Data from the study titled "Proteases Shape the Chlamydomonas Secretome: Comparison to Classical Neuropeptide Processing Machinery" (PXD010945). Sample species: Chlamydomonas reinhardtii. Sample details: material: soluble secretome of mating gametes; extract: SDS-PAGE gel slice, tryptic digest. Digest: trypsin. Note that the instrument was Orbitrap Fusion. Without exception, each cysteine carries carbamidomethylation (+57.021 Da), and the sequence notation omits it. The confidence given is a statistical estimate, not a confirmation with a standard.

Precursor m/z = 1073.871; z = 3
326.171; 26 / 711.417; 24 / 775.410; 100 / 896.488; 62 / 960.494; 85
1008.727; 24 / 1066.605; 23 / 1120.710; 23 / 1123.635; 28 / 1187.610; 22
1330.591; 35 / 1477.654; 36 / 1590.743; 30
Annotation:
ion	m/z
y7-CH4SO	711.417
y7	775.410
y10-CH4SO	896.488
y10	960.494
y12	1187.610
b13	1330.591
b14	1477.654
b15	1590.743
First choice: VTSTADAHFVDADFILETVNLGGAPVVAM[+15.9949]SR (possible)